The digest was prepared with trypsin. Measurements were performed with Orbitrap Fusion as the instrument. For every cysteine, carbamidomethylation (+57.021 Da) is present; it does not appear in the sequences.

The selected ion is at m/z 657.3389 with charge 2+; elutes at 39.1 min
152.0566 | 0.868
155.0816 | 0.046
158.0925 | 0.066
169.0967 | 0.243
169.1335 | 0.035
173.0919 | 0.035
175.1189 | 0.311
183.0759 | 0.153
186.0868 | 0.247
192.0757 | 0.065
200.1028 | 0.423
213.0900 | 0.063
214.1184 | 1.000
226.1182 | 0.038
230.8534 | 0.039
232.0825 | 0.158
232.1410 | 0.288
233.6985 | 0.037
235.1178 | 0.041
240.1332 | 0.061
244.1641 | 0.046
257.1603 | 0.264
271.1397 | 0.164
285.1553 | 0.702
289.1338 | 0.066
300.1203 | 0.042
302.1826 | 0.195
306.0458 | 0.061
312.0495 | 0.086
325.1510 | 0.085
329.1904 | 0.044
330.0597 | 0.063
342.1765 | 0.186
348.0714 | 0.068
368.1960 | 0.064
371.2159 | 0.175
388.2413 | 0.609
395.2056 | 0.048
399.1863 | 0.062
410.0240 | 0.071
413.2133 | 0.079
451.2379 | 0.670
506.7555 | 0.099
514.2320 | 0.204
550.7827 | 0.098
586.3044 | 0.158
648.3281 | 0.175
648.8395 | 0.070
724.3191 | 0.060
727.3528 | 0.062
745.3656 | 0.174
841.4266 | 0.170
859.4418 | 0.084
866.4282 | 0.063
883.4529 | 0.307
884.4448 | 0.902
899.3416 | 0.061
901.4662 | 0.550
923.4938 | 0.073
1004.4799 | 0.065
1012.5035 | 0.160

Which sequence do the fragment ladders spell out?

Precursor record: m/z 657.3389 | charge 2+ | neutral mass 1312.663 Da.

Beginning at water plus a proton (19.018), read the y ions from the C-terminus:
y1 175.1189: +156.1011 = R
y2 232.1410: +57.0221 = G
y3 388.2413: +156.1003 = R
y 901.4662: +513.2249 = residues left unassigned
MH+ - last y ion: 412.20 = residues left unassigned

The b series is read from the N-terminus and starts from a proton (1.007):
b 214.1184: +213.1111 = a gap, perhaps G + R, or N + V
b 285.1553: +71.0369 = A
b 413.2133: +128.0580 = Q

The steps fix {213.1111}AQ{513.2249}RGR, where a mass stands for residues that they leave open.

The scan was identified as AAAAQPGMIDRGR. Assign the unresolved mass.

213.1111 = AAA (calculated 213.111)
513.2249 = PGMID (calculated 513.226)
Whole peptide: calculated 1312.667 Da, measured 1312.663.

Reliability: very high
Labelled peaks: 214.1184 b3 | 884.4448 y8-NH3 | 285.1553 b4 | 451.2379 y8++ | 388.2413 y3 | 901.4662 y8 | 200.1028 AQ internal | 175.1189 y1 | 883.4529 y8-H2O | 232.1410 y2 | 257.1603 a4 | 514.2320 PGMID internal | 342.1765 AAAQ internal | 371.2159 y3-NH3 | 271.1397 AAQ internal | 1012.5035 y9-NH3 | 586.3044 y11++ | 506.7555 y9-NH3++ | 550.7827 y10++ | 413.2133 b5 | 158.0925 y1-NH3 | 395.2056 b5-H2O | 155.0816 PG internal | 226.1182 QP internal